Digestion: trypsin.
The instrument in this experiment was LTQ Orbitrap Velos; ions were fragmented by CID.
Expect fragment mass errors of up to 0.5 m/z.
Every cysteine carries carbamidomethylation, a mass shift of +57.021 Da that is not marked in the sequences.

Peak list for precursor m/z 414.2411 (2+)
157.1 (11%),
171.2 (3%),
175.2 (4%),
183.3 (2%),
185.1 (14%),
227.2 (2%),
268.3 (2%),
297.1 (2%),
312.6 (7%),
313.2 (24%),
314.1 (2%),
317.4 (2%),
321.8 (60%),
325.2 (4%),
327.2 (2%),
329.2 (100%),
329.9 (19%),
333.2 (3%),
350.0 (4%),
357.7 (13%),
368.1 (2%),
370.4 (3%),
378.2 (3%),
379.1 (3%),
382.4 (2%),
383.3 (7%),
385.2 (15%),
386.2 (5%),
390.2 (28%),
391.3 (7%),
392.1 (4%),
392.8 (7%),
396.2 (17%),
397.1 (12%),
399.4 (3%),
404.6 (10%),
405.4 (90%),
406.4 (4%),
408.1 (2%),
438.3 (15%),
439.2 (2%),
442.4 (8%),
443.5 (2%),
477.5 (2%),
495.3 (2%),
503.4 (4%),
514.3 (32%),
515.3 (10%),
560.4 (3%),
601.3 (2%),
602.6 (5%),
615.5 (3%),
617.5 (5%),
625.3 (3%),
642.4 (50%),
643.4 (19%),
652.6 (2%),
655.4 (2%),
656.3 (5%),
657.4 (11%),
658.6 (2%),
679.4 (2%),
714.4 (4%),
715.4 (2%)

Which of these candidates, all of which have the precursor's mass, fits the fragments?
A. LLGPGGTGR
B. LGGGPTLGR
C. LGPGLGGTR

C - LGPGLGGTR. Matching the b and y ions to the spectrum gives 9 for A, 7 for B and 14 for C.

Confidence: 99%
Annotation:
157.1	y1-H2O
171.2	b2
175.2	y1
268.3	b3
325.2	b4
329.2	y7 2+
333.2	y3
357.7	y8 2+
390.2	y4
391.3	y4 isotope
405.4	parent-H2O 2+
438.3	b5
439.2	b5 isotope
495.3	b6
503.4	y5
560.4	y6
657.4	y7
658.6	y7 isotope
714.4	y8